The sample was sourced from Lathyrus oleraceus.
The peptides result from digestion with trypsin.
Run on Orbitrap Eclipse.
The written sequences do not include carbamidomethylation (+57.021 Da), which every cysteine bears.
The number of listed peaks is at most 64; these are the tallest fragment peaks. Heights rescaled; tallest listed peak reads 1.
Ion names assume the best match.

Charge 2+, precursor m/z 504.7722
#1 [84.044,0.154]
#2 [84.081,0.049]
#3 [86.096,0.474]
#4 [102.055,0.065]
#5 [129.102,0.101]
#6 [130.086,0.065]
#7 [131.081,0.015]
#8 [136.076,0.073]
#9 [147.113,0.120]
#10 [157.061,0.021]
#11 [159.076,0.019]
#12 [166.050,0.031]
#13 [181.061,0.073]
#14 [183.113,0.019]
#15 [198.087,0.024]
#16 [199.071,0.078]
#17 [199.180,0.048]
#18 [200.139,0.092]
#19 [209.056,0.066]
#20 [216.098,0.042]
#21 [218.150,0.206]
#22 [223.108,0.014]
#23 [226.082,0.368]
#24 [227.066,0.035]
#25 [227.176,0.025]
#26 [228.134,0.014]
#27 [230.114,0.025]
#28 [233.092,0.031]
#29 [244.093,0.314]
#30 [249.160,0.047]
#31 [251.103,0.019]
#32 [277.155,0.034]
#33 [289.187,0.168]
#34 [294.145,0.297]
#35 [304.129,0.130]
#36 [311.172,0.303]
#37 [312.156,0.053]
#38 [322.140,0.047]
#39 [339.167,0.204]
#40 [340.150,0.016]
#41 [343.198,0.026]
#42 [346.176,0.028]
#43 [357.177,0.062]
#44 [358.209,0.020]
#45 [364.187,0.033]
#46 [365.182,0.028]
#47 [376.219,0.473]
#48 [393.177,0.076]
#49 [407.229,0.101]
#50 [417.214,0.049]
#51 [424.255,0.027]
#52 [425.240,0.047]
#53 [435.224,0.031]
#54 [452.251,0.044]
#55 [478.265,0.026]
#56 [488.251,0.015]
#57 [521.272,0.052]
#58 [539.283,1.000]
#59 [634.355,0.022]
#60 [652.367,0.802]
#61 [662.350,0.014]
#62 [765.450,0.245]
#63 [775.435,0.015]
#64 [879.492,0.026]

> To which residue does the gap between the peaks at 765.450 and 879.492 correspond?
Gap: 114.042 | Match: asparagine (N) | Residue mass: 114.043

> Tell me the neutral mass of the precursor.
The expression (m/z − 1.00728) × 2 evaluates to 1007.530 Da.

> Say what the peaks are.
147.113 -> y1 +K; 218.150 -> y2 +A; 289.187 -> y3 +A; 376.219 -> y4 +S; 539.283 -> y5 +Y; 652.367 -> y6 +L; 765.450 -> y7 +I; 879.492 -> y8 +N; 244.093 -> b2 +EN; 357.177 -> b3 +I; 129.102 -> y1-H2O; 130.086 -> y1-NH3; 200.139 -> y2-H2O; 358.209 -> y4-H2O; 521.272 -> y5-H2O; 634.355 -> y6-H2O; 226.082 -> b2-H2O; 227.066 -> b2-NH3; 339.167 -> b3-H2O; 340.150 -> b3-NH3; 452.251 -> b4-H2O; 102.055 -> a1; 216.098 -> a2; 131.081 -> SA-CO internal; 159.076 -> SA internal; 199.180 -> IL-CO internal; 223.108 -> YS-CO internal; 227.176 -> IL internal; 228.134 -> NI internal; 230.114 -> SAA internal; 233.092 -> YS-H2O internal; 249.160 -> LY-CO internal; 251.103 -> YS internal; 277.155 -> LY internal; 304.129 -> YSA-H2O internal; 322.140 -> YSA internal; 346.176 -> LYS-H2O internal; 364.187 -> LYS internal; 393.177 -> YSAA internal; 435.224 -> LYSA internal; 84.044 -> immonium E-H2O; 84.081 -> immonium K-NH3; 86.096 -> immonium L/I; 136.076 -> immonium Y

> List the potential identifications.
ENILYSAAK (confidence 0.99)

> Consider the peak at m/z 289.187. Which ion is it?
Ion: y3. m/z: 289.187. Corresponds to the last 3 residues (AAK), charge 1+.

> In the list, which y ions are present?
y1, y2, y3, y4, y5, y6, y7 and y8.

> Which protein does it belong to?
Inactive ATP-dependent zinc metalloprotease FTSHI 5 (KIW84_063900, A0A9D4WB26, Pisum sativum), residues 865 to 873.